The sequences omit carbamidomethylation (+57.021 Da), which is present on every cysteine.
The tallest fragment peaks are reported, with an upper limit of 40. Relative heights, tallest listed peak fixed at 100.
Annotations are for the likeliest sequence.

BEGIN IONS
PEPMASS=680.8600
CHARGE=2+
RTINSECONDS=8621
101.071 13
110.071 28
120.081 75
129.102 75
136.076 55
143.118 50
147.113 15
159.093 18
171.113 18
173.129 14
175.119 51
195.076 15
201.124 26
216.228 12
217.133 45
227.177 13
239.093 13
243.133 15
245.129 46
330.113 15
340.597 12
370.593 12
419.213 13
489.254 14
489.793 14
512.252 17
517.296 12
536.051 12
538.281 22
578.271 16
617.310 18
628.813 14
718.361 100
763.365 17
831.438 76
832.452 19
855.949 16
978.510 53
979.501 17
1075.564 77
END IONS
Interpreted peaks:
y1 +R 175.119
y3 +WQ 489.254
y4 +Q 617.310
y5 +T 718.361
y6 +L 831.438
y7 +F 978.510
y8 +P 1075.564
y8^2 538.281
b2 +LG 171.113
b5-NH3 512.252
a2 143.118
PF-CO internal 217.133
PF internal 245.129
imm. Q 101.071
imm. F 120.081
imm. W 159.093
Candidate sequences:
1) LGNPFLTQWQR isolated at M+1, probability 80%
2) LGN[Deamidated]PFLTQWQR, probability 10%
Source protein: G protein-coupled receptor kinase 3 (GRK3, P35626)
Residues: 568-578
Taxon: Homo sapiens

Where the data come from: The origin of the sample is Homo sapiens. Sample details: material: peripheral blood mononuclear cells; treatment: inflammatory stimulation plus dexamethasone; extract: nuclear proteins; method: Q Exactive LC-MS/MS. The proteins were cleaved with trypsin. The fragmentation method was HCD.